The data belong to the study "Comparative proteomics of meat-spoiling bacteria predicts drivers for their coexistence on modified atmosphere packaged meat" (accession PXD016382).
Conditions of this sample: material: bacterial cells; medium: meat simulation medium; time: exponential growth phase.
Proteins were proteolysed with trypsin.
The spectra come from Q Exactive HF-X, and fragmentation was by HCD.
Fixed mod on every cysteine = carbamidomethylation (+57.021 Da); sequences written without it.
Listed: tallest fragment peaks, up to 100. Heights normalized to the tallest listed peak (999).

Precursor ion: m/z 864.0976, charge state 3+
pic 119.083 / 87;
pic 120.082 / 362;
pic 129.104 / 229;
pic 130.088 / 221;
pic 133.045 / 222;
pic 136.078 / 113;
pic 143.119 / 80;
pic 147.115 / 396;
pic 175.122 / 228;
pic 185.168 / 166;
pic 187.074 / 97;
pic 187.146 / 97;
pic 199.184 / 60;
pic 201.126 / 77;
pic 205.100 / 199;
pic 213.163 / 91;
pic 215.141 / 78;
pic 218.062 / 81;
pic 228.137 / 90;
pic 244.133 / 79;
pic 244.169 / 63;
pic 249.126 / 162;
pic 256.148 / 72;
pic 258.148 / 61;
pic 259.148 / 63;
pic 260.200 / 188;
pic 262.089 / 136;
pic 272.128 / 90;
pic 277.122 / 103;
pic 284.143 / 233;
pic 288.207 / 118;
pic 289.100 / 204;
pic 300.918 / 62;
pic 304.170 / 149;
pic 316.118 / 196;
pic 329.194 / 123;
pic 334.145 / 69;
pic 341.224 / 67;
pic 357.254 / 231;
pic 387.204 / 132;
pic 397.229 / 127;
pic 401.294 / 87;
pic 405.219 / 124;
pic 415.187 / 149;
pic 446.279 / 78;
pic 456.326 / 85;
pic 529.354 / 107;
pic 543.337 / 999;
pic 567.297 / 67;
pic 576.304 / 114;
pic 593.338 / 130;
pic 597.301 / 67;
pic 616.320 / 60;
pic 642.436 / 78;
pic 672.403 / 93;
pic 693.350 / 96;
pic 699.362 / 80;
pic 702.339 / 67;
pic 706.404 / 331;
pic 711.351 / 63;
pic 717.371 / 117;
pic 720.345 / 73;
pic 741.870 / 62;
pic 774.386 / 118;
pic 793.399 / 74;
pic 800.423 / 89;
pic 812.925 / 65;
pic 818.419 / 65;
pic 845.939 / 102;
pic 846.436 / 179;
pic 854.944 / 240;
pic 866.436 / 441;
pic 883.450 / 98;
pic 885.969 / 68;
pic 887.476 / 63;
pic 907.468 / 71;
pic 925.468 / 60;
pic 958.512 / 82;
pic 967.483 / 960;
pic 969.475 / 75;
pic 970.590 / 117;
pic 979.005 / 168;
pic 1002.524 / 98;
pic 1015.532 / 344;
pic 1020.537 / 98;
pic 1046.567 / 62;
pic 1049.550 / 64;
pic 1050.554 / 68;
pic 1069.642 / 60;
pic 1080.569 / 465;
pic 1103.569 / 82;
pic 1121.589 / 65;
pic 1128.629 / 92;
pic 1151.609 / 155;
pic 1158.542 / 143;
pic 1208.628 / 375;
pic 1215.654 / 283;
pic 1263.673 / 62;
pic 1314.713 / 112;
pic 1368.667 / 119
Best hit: FGVTGLSMGGITTCGALTCYPWIK
Confidence: almost certain
PTMs: only the fixed ones
Elemental formula: C116H180N28O33S3
Explained intensity: 55%
Bonds covered: 17 of 23
From protein: Prolyl oligopeptidase family serine peptidase (RAK27_17360, A0AAW9K6V8)
Position in protein: 110-133
Species: Carnobacterium maltaromaticum
Measured neutral mass: 2589.271 Da
Order not shown by the fragments: F1-G2, G5-M8, G9-I11
Annotation: 120.082 F immonium | 129.104 y1-H2O | 130.088 y1-NH3 | 133.045 C(cam) immonium | 136.078 Y immonium | 147.115 y1 | 187.146 internal-IT-CO | 201.126 internal-VT | 205.100 b2 | 215.141 internal-IT | 218.062 internal-CG | 228.137 internal-GGI | 256.148 internal-PW-CO | 258.148 internal-GVT | 260.200 y2 | 262.089 internal-TC | 284.143 internal-PW | 289.100 internal-CGA | 304.170 b3 | 387.204 b4-H2O | 397.229 internal-PWI | 405.219 b4 | 446.279 y3 | 543.337 y4 | 567.297 y9-H2O²⁺ | 576.304 y9²⁺ | 706.404 y5 | 793.399 b8 | 866.436 y6 | 967.483 y7 | 1002.524 b11-H2O | 1020.537 b11 | 1080.569 y8 | 1103.569 b12-H2O | 1121.589 b12 | 1151.609 y9 | 1208.628 y10 | 1368.667 y11
Likely interfering peptide: ADEVVSLGAIWQDTPK/2 at m/z 864.95, with 187.074 b2 | 244.169 y2 | 316.118 b3 | 415.187 b4 | 774.386 y6 | 887.476 y7 | 958.512 y8 | 1015.532 y9 | 1215.654 y11